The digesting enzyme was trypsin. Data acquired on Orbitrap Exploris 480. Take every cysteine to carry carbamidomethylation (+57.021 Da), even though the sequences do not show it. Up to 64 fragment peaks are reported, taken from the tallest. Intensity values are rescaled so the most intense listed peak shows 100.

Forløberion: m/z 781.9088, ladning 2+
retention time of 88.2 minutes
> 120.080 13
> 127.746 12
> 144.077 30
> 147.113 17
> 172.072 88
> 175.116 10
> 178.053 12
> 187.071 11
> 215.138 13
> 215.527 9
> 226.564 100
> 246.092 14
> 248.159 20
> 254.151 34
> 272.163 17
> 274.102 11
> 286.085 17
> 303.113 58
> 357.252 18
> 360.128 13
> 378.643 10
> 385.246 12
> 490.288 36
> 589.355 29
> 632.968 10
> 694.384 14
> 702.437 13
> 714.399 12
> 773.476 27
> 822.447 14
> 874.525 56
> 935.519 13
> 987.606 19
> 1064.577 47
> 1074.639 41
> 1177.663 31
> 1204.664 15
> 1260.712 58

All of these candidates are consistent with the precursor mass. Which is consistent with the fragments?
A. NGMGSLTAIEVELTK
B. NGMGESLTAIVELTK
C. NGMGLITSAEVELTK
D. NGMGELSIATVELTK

(B)

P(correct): 99%
Interpreted peaks:
mz,ion
172.072,b2
303.113,b3
1260.712,y12
874.525,y8
1074.639,y10
490.288,y4
144.077,a2
589.355,y5
773.476,y7
248.159,y2
987.606,y9
147.113,y1
286.085,b3-NH3
246.092,internal-GMG
702.437,y6
360.128,b4
187.071,internal-GE
274.102,internal-GES
Likely interfering peptide: LTGIIEIQFGTTIR (2+, m/z 781.45): b2 215.138, b3 272.163, b4 385.246, y6 694.384, y7 822.447, y9 1064.577, y10 1177.663